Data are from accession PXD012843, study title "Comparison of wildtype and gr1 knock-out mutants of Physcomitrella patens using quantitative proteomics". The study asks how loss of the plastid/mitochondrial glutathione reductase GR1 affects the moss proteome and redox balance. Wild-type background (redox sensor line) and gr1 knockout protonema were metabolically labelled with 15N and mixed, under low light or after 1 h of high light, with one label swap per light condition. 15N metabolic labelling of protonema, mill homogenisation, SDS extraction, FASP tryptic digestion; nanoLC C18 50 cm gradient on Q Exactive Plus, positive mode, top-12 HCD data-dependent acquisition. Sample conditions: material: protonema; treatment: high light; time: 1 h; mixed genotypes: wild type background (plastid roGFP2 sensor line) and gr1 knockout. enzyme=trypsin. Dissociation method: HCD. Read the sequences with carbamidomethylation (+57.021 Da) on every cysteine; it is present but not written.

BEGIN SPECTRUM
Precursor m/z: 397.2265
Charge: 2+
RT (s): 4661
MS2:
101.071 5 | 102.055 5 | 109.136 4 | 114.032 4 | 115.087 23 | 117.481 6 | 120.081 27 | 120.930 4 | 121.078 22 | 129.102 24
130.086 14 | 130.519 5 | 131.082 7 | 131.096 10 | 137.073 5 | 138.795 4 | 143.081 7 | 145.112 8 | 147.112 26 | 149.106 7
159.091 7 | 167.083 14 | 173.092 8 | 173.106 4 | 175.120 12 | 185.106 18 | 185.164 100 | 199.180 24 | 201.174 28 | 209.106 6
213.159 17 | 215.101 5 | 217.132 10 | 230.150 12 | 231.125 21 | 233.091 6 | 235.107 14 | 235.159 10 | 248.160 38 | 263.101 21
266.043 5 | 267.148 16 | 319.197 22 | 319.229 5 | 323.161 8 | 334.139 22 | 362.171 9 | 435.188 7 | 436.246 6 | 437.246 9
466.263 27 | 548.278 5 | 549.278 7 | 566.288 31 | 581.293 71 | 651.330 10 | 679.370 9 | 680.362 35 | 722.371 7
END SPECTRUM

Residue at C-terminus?
K, lysine.

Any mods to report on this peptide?
None to report.

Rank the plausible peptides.
LVDFATK - secure, 99%

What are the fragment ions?
120.08 = immonium F, 129.10 = y(1)-18, 130.09 = y(1)-17, 147.11 = y(1), 173.09 = int. AT, 185.16 = a(2), 213.16 = b(2), 215.10 = int. VD, 230.15 = y(2)-18, 235.11 = int. DF-28, 248.16 = y(2), 263.10 = int. DF, 319.20 = y(3), 334.14 = int. DFA, 362.17 = int. VDF, 435.19 = int. DFAT, 466.26 = y(4), 581.29 = y(5), 680.36 = y(6)

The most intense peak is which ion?
m/z 185.164 is a(2): the first 2 residues (LV), charge 1+, minus CO.

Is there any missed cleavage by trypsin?
No missed cleavages.

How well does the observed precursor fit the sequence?
Theoretical m/z = 397.2264, thus error = +0.4 ppm.